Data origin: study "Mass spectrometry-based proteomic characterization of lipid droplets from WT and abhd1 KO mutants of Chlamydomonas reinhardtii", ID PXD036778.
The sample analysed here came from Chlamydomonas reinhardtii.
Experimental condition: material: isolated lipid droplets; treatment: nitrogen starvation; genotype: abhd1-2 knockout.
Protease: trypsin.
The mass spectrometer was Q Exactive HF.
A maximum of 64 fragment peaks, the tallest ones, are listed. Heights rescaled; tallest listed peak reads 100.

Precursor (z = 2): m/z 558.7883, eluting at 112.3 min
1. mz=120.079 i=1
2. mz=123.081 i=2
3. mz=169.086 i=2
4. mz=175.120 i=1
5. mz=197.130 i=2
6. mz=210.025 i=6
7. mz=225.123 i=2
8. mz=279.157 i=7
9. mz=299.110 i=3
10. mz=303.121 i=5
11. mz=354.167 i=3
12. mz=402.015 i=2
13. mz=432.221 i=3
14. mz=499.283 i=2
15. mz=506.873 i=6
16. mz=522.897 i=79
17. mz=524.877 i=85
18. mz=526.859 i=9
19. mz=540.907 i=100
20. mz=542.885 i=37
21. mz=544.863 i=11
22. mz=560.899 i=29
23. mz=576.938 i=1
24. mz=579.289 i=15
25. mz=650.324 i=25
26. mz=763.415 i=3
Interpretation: (-17.03)-QIELAFQER (90%)
PTMs: cyclisation to pyroglutamate on the N-terminus | Elemental formula: C50H77N13O16 | Theoretical neutral mass: 1115.5611 Da | Error: +0.8 ppm | Explained intensity: 13% | Cleavages seen: 6 of 8 | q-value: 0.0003 | Protein: ABC transporter domain-containing protein (CHLRE_15g637761v5, A0A2K3CWL4) | Residues whose order the peaks leave open: Q1-I2, Q7-E8
Identified fragments: 175.120 is y1, 432.221 is y3, 579.289 is y4, 650.324 is y5, 763.415 is y6, 225.123 is b2, 354.167 is b3, 197.130 is a2, 120.079 is immonium F